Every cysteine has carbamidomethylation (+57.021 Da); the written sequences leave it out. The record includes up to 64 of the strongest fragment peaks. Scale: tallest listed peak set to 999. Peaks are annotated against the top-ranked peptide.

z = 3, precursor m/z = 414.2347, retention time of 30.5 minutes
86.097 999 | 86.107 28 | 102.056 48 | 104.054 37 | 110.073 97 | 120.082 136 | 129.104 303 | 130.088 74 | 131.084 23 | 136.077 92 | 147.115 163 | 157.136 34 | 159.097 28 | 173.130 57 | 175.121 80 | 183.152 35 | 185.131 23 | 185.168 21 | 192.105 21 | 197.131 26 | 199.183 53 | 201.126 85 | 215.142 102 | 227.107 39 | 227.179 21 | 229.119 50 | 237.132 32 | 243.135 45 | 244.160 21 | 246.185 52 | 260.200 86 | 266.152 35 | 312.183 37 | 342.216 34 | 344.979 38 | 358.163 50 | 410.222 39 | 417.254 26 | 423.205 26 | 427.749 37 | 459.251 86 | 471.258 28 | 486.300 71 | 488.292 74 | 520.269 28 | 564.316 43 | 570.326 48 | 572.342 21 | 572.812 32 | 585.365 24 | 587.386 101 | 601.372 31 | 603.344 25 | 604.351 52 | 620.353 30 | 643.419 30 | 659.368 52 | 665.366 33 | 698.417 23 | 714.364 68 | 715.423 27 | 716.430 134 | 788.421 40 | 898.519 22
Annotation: 86.097 = imm L/I, 129.104 = y1-H2O, 147.115 = y1, 110.073 = imm H, 260.200 = y2, 130.088 = y1-NH3, 604.351 = y6, 102.056 = imm E, 570.326 = y11²⁺, 427.749 = y8²⁺, 104.054 = imm M, 423.205 = internal GEVH, 131.084 = a2
Peptide: TGEVHIGGVMLK
ID confidence: 0.80
Alternative assignments: something unlisted - 0.20
Measured neutral mass: 1239.682 Da

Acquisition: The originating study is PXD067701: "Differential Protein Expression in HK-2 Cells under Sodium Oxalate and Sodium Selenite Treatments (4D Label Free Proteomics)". The specimen is from Homo sapiens. The sample: strain: HK-2; material: cells. The sample was digested using trypsin. Acquisition details: instrument Q Exactive, fragmentation HCD.